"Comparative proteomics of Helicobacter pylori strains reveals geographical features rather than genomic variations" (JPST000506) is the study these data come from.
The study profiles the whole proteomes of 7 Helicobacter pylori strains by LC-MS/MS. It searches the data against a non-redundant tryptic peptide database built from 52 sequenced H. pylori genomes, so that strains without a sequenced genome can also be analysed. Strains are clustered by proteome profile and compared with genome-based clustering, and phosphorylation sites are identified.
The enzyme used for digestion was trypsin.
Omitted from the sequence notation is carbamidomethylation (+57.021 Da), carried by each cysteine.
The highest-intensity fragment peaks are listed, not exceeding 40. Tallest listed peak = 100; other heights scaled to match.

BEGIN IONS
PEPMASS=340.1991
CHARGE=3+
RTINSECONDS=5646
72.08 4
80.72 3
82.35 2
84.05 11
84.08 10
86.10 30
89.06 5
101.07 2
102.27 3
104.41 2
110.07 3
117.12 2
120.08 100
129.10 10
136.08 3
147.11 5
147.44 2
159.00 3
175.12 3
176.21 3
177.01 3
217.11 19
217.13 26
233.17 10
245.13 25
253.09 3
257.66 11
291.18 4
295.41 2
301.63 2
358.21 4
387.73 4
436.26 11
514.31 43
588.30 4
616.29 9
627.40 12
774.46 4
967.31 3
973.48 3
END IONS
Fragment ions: Imm-K-NH3 (84.08), Imm-L/I (86.10), Imm-F (120.08), y1 (175.12), a2 (217.13), b2 (245.13), y4(2+) (257.66), y7(3+) (291.18), internal PFI (358.21), y6(2+) (387.73), y7(2+) (436.26), y4 (514.31), y5 (627.40), y6 (774.46)
Putative IDs:
- FPFIPNKR	confident
Formula: C50H75N13O10
Cleavages seen: 5 of 7
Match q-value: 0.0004
Neutral mass: 1017.575 Da
Stretches of unproven order: P5-K7